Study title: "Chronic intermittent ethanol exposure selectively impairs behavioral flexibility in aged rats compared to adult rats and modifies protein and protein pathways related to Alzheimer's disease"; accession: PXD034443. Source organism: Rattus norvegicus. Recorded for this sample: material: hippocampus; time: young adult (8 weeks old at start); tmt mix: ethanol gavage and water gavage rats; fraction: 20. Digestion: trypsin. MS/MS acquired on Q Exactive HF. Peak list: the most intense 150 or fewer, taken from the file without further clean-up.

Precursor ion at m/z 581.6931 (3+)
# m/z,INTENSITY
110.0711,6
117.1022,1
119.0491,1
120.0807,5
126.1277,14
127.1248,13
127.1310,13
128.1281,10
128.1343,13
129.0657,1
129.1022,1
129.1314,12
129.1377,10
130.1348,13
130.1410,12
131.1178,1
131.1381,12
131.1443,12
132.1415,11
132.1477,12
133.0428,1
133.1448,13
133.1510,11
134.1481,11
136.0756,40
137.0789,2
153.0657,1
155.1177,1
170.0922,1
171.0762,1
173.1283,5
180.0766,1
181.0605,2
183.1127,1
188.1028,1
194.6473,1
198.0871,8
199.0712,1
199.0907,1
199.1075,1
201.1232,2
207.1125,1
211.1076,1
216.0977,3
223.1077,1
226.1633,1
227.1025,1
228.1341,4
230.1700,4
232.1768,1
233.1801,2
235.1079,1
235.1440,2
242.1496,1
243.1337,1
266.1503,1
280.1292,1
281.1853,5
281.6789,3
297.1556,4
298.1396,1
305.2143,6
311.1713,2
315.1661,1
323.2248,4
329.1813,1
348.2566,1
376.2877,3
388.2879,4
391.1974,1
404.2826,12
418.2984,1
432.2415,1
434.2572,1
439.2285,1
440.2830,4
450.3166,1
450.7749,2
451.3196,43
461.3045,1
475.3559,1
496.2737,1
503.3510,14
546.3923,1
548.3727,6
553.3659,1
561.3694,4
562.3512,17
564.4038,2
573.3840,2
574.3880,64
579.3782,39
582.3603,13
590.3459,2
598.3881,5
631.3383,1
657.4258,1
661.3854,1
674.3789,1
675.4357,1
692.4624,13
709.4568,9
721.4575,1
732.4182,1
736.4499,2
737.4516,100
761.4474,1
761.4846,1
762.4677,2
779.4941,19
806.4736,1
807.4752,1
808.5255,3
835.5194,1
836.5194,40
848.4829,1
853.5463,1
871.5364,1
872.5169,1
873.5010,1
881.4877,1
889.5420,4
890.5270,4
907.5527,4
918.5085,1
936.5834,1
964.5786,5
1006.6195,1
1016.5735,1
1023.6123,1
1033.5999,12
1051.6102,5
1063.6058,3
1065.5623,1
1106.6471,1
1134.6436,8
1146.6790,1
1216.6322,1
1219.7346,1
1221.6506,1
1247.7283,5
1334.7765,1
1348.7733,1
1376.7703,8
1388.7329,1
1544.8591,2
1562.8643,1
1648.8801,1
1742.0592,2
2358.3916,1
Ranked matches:
1. [+304.2071]-VVAYVQSLQK[+304.2071]	0.99
Chemical formula: C68[13C]14H137N15[15N]4O21; Bond coverage: 9 of 9; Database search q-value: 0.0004; Taxon: Rattus norvegicus; Neutral mass: 1742.057 Da
Peak annotations: 126.1277 reporter ion, 127.1248 reporter ion, 127.1310 reporter ion, 128.1281 reporter ion, 128.1343 reporter ion, 129.1314 reporter ion, 129.1377 reporter ion, 130.1348 reporter ion, 130.1410 reporter ion, 131.1381 reporter ion, 131.1443 reporter ion, 132.1415 reporter ion, 132.1477 reporter ion, 133.1448 reporter ion, 133.1510 reporter ion, 134.1481 reporter ion, 136.0756 imm. Y, 137.0789 imm. Y isotope, 173.1283 int. SL-CO, 183.1127 int. SL-H2O, 188.1028 int. QS-CO, 198.0871 int. QS-H2O, 199.0907 int. QS-H2O isotope, 201.1232 int. SL, 207.1125 int. AY-CO, 216.0977 int. QS, 226.1633 y1²⁺, 228.1341 int. VQ, 235.1079 int. AY, 242.1496 int. LQ, 281.6789 y2-NH3²⁺, 297.1556 int. VQS-H2O, 305.2143 whole tag, 311.1713 int. QSL-H2O, 315.1661 int. VQS, 329.1813 int. QSL, 376.2877 a1, 391.1974 int. YVQ, 404.2826 b1, 451.3196 y1, 475.3559 a2, 503.3510 b2, 546.3923 a3, 561.3694 y2-H2O, 562.3512 y2-NH3, 574.3880 b3, 579.3782 y2, 675.4357 y3-NH3, 692.4624 y3, 709.4568 a4, 737.4516 b4, 761.4846 y4-H2O, 762.4677 y4-NH3, 779.4941 y4, 808.5255 a5, 836.5194 b5, 889.5420 y5-H2O, 890.5270 y5-NH3, 907.5527 y5, 936.5834 a6, 964.5786 b6, 1006.6195 y6, 1023.6123 a7, 1033.5999 b7-H2O, 1051.6102 b7, 1146.6790 b8-H2O